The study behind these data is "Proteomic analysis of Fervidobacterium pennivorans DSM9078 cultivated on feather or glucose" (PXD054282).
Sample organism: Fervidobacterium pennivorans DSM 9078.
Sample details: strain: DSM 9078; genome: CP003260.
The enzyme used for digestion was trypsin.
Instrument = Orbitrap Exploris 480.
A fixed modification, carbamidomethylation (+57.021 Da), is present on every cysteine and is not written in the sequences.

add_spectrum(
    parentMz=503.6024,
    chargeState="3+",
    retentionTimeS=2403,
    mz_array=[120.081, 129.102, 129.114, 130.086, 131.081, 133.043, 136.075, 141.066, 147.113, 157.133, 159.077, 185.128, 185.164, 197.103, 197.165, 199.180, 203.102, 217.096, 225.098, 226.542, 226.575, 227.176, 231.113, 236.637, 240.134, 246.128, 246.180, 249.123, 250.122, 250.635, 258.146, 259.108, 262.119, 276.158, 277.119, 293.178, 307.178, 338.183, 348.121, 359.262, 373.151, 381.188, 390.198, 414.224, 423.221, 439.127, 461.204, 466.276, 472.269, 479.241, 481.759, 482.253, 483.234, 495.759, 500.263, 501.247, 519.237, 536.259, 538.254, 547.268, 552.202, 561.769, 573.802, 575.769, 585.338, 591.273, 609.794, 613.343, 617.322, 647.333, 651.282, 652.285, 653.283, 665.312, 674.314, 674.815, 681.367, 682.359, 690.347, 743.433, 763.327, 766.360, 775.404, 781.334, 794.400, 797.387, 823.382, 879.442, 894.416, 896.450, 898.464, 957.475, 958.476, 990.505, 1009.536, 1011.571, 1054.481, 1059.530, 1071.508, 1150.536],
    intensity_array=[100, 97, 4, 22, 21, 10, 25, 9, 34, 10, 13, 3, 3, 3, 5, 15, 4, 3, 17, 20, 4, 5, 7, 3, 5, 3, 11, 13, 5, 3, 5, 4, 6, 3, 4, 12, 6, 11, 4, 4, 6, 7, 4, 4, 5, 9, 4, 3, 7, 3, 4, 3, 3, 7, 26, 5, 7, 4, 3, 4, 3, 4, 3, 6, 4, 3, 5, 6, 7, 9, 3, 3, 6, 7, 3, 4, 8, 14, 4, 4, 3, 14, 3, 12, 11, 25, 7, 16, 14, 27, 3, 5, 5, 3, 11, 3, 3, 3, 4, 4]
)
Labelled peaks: y_1 +K (147.11) | y_2 +V (246.18) | y_3 +I (359.26) | y_5 +YC (682.36) | y_6 +D (797.39) | y_7 +V (896.45) | y_8 +I (1009.54) | y_9 2+ +H (573.80) | y_10 2+ +S (617.32) | y_11 2+ +K (681.37) | b_4 (500.26) | b_4 2+ (250.64) | b_5 +I (613.34) | b_5 2+ (307.18) | b_7 2+ +VD (414.22) | b_8 +Y (990.51) | b_8 2+ (495.76) | b_9 +C (1150.54) | b_9 2+ (575.77) | y_1-H2O (129.10) | y_1-NH3 (130.09) | y_6-H2O 2+ (390.20) | y_7-NH3 (879.44) | b_4-H2O (482.25) | b_4-NH3 (483.23) | a_4 (472.27) | SH-CO internal (197.10) | SH internal (225.10) | SHI internal (338.18) | DYC internal (439.13) | KSHI internal (466.28) | imm(F) (120.08) | imm(C(cam)) (133.04) | imm(Y) (136.08)
Possible identities:
* FKSHIVDYCIVK, probability 99%
Formula: C70H109N17O18S
Precursor mass error: -0.2 ppm
Share of listed intensity explained: 58%
Backbone bonds with an ion: 11 of 11
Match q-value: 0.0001
Stretches of unproven order: none
Likely interfering peptide: GTEFNYFKENEK, charge 3, m/z 502.57; its peaks: b_2 (159.08) | y_2 (276.16) | y_4 (519.24) | y_5 (647.33) | y_6 (794.40) | y_8 (1071.51)